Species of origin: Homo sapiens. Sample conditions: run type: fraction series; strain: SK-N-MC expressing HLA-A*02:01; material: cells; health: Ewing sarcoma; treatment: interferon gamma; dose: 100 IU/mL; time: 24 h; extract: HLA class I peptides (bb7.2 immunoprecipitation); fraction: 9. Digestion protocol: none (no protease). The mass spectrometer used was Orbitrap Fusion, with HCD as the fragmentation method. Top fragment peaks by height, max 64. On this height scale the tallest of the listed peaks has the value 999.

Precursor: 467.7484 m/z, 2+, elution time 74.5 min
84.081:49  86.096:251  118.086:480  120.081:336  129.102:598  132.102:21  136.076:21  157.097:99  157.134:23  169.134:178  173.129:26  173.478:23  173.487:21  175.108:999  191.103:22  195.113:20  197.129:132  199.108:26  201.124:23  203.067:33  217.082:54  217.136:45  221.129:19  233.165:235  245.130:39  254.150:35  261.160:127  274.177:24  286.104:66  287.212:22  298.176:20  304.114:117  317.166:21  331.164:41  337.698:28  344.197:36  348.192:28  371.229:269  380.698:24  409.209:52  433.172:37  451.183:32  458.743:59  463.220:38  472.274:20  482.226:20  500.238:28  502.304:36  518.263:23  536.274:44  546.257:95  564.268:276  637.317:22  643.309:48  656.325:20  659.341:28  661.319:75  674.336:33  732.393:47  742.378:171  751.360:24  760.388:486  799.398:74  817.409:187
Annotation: y(2) 175.108, b(7) 760.388, y(1) 118.086, imm(F) 120.081, b(5) 564.268, y(4) 371.229, imm(L/I) 86.096, a(2) 233.165, b(8) 817.409, int(PV-CO) 169.134, b(7)-H2O 742.378, int(PV) 197.129, b(2) 261.160, int(SDT) 304.114, y(2)-H2O 157.097, b(5)-H2O 546.257, b(6) 661.319, b(8)-H2O 799.398, int(SDT-H2O) 286.104, p-H2O++ 458.743, int(DT) 217.082, b(6)-H2O 643.309, a(7) 732.393, a(5) 536.274, b(4) 463.220, int(PVG) 254.150, y(7) 674.336, int(SD) 203.067, b(3) 348.192, int(LS-CO) 173.129, int(TP) 199.108, y(3) 274.177, int(LS) 201.124, y(7)-H2O 656.325, y(5) 472.274, int(TPV) 298.176
Suggested sequence: FLSDTPVGV, near certain
Modified residues: none | Theoretical neutral mass: 933.4807 Da | Mass error: +1.6 ppm | Explained intensity: 79% | Cleavages seen: 7 of 8 | Observed mass: 933.482 Da | Order not shown by the fragments: F1-L2